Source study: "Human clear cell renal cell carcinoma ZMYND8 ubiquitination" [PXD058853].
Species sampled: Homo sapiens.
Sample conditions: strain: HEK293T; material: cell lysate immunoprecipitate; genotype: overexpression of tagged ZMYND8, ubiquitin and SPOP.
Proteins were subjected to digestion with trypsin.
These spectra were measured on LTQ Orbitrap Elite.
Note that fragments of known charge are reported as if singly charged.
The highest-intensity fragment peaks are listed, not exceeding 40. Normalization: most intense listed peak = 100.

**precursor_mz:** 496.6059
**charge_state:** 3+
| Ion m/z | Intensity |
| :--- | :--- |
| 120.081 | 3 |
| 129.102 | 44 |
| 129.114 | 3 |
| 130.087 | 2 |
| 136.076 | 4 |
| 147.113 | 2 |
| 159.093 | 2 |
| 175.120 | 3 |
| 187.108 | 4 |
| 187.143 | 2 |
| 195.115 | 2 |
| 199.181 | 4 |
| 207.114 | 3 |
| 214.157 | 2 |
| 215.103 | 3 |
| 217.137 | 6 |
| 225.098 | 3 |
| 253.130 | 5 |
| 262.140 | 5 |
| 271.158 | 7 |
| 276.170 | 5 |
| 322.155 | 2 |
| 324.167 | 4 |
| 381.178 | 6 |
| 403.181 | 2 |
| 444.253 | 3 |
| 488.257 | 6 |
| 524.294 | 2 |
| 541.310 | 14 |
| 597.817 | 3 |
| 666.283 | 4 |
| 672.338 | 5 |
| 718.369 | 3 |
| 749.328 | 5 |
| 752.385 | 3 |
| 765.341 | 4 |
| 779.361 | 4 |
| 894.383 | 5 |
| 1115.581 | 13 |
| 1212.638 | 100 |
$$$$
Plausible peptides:
1. FKPPADYKPPATR | high
Chemical formula: C70H106N18O18 | Monoisotopic mass: 1486.7932 Da | Share of listed intensity explained: 55% | Bond coverage: 6 of 12 | From protein: Splicing factor 1 (SF1, Q15637) | Neutral mass: 1486.796 Da | Specificity: one end was not made by the enzyme | Stretches of unproven order: F1-K2, P4-A5, D6-P9, P10-A11
Peak labels:
m/z 120.081: Imm-F
m/z 129.114: Imm-R
m/z 136.076: Imm-Y
m/z 175.120: y1
m/z 271.158: b5²⁺
m/z 276.170: b2
m/z 381.178: internal-PPAD
m/z 444.253: y4
m/z 524.294: b5-NH3
m/z 541.310: b5
m/z 597.817: b11-H2O²⁺
m/z 1115.581: y10
m/z 1212.638: b11